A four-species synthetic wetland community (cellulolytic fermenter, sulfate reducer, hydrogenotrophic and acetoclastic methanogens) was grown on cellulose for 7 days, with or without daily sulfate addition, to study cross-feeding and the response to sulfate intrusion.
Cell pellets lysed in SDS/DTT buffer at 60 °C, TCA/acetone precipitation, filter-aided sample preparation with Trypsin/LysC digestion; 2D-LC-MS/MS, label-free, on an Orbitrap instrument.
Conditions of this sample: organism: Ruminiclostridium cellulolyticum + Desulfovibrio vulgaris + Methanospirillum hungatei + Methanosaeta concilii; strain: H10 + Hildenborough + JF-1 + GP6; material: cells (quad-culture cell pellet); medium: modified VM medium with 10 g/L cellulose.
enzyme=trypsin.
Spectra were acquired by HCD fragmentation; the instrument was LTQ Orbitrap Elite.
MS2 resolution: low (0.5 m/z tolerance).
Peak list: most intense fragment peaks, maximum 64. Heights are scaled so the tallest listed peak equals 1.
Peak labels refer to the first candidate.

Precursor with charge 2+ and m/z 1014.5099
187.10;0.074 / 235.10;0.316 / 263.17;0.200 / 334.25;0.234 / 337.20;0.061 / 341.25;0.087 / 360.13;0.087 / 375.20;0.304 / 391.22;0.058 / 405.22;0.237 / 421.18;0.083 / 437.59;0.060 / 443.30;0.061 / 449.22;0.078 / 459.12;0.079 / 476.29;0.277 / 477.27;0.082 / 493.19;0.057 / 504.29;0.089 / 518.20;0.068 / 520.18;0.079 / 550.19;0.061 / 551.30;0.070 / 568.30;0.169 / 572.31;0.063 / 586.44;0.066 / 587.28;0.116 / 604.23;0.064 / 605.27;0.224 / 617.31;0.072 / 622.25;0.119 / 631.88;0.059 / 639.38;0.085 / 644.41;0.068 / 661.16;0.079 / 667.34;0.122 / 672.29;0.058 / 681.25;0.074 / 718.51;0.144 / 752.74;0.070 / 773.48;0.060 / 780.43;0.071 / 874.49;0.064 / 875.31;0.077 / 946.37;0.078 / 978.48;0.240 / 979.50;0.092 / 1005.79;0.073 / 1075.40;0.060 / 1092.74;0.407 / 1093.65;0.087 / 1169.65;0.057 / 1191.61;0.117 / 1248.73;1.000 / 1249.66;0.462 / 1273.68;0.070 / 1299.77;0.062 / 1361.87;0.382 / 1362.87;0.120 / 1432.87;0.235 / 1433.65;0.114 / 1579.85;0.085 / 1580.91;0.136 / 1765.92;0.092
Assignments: 375.20 = y3 +PMK; 476.29 = y4 +T; 605.27 = y5 +E; 718.51 = y6 +I; 978.48 = y8 +PY; 1092.74 = y9 +N; 1191.61 = y10 +V; 1248.73 = y11 +G; 1361.87 = y12 +I; 681.25 = y12++; 1432.87 = y13 +A; 1579.85 = y14 +F; 1765.92 = y16 +GE; 263.17 = b2 +YV; 449.22 = b4 +GE; 667.34 = b6 +FA; 780.43 = b7 +I; 459.12 = y4-NH3; 1075.40 = y9-NH3; 874.49 = y16-H2O++; 235.10 = a2; 421.18 = a4; 568.30 = a5; 639.38 = a6; 587.28 = y5-H2O or y10-H2O++; 1005.79 = p-H2O++; 477.27 = y4 M+1; 979.50 = y8 M+1; 1093.65 = y9 M+1; 1249.66 = y11 M+1; 1362.87 = y12 M+1
Proposed peptide: YVGEFAIGVNPYIETPMK
Confidence: firm, 99%
Also possible: none in contention
Modifications: none
Chemical formula: C95H142N20O27S
Calculated mass: 2027.0074 Da
Matched intensity: 68%
Backbone bonds with an ion: 12 of 17
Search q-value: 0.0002
Source protein: Putative aminopeptidase (Ccel_3459, B8I284)
Species: Ruminiclostridium cellulolyticum
Observed mass: 2027.005 Da
Order not fixed by the main ion series: Y1-V2, G3-E4, P11-Y12, P16-K18